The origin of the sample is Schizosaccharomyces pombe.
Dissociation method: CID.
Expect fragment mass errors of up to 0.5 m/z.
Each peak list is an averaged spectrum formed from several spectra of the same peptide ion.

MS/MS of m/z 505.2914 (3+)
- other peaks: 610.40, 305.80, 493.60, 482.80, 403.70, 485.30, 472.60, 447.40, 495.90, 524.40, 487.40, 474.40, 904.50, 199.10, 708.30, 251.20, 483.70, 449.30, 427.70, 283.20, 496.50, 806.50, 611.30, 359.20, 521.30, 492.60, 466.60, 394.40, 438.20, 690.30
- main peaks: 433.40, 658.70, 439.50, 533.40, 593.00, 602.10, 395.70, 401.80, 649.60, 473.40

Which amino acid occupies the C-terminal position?
Arginine, i.e. R.

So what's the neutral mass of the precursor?
The m/z less the proton mass (1.00728), all multiplied by 3, is 1512.852 Da.

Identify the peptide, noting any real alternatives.
#1 VVIHTASPVHNLAR, very strong, 99%

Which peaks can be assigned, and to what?
199.10 b2+, 305.80 y5++, 359.20 y3+, 394.40 b8-H2O++, 401.80 y11+++, 403.70 y7++ or b8++, 438.20 y8-H2O++, 439.50 y12+++, 447.40 y8++ or b13+++, 449.30 b4+, 472.60 y13+++, 473.40 y4+, 474.40 y4+ isotope, 482.80 y9++, 521.30 b10++, 524.40 y10-H2O++, 533.40 y10++, 602.10 y11++, 610.40 y5+, 611.30 y5+ isotope, 658.70 y12++, 690.30 b7-H2O+, 708.30 b7+, 806.50 y7+, 904.50 b9+

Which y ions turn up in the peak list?
y3, y4, y5, y7, y9, y10, y11, y12 and y13.

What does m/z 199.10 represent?
The signal at m/z 199.10 is annotated b2+: the first 2 residues (VV), charge 1+.